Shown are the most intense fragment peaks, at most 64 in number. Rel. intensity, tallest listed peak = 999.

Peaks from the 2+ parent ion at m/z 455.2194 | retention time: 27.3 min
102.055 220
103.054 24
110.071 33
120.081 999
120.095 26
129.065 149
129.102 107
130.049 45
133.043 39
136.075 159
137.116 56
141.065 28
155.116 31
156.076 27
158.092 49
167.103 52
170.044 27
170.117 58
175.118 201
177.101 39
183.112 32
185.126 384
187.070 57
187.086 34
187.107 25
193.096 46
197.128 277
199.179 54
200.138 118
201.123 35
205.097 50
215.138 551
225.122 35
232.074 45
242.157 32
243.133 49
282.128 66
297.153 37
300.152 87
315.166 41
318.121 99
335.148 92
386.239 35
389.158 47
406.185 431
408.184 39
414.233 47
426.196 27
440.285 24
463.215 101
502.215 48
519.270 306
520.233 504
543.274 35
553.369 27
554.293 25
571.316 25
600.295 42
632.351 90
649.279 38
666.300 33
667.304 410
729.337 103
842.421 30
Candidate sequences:
1. EIFGYDR[Label:13C(6)15N(4)]: 99%
Modifications: a heavy SILAC label on R7; Chemical formula: C35[13C]6H58N6[15N]4O13; Precursor error: -2.8 ppm; Cleavages seen: 5 of 6; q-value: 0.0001; Source protein: Protein SPT2 homolog (SPTY2D1, Q68D10); Protein positions: 621-627; Species: Homo sapiens; Measured neutral mass: 908.424 Da; Order taken from the database: E1-I2
Assigned peaks:
185.13 → y1
300.15 → y2
463.22 → y3
520.23 → y4
667.30 → y5
243.13 → b2
225.12 → b2-H2O
102.06 → a1
215.14 → a2
177.10 → int FG-CO
205.10 → int FG
120.08 → imm(F)
136.08 → imm(Y)

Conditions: The sample analysed here came from Homo sapiens. The sample: strain: HEK293T; material: nuclear extract pull-down; extract: mononucleosome pull-down, in-gel digest; bait: H2AK119ub1 mononucleosome and unmodified H2A mononucleosome mixed. Digested with trypsin. The measurements used Q Exactive as the mass spectrometer and HCD for fragmentation.